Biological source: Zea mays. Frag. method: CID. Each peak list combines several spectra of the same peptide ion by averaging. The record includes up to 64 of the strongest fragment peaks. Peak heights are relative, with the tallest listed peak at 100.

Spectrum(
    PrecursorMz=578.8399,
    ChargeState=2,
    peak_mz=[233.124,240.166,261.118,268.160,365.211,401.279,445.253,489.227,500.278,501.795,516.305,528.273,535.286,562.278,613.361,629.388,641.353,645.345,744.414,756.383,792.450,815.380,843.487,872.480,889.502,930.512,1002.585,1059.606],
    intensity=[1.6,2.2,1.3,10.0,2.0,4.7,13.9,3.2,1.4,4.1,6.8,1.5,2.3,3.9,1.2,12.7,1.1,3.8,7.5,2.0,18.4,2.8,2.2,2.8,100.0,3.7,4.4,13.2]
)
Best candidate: PGLPYLDIIR [very strong]
Elemental formula: C55H89N13O14
Calculated monoisotopic mass: 1155.6652 Da
Annotated peaks:
  233.124 internal PY-CO
  240.166 a3
  261.118 internal PY
  268.160 b3
  365.211 b4
  401.279 y3
  445.253 y7++
  489.227 internal PYLD
  500.278 a5
  501.795 y8++
  516.305 y4
  528.273 b5
  613.361 a6
  629.388 y5
  641.353 b6
  756.383 b7
  792.450 y6
  872.480 y7-NH3
  889.502 y7
  1002.585 y8
  1059.606 y9